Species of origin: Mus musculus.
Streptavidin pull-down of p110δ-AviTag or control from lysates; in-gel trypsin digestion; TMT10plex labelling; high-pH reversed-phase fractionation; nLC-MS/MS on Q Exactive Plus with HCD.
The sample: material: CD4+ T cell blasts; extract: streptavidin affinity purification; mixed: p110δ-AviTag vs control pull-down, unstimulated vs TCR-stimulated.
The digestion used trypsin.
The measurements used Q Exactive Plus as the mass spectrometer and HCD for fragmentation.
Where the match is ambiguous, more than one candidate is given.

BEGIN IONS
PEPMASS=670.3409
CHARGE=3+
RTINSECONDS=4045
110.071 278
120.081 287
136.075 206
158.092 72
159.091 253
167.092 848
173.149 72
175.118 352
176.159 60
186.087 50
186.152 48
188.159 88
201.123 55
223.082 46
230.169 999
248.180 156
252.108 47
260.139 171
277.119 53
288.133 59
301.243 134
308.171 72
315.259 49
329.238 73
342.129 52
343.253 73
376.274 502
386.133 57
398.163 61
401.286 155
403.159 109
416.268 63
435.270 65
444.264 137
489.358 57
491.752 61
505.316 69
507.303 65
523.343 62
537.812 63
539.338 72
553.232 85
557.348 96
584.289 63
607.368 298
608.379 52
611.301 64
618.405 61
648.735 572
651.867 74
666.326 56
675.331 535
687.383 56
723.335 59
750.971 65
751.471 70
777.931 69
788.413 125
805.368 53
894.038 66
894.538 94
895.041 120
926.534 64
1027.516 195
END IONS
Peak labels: y1 +R at 175.118, y3 +LL at 401.286, y8 at 1027.516, y9++ +H[Carbamidomethyl] at 611.301, b1 +[TMT6plex]-I at 343.253, b4 +C[Carbamidomethyl]GD at 675.331, b5 +I at 788.413, b6++ +H[Carbamidomethyl] at 491.752, b8++ +GQ at 584.289, y1-NH3 at 158.092, a1 at 315.259, imm H at 110.071, imm Y at 136.075, whole tag at 230.169
Peptide candidates:
1. [TMT6plex]-IC[Carbamidomethyl]GDIH[Carbamidomethyl]GQYYDLLR: medium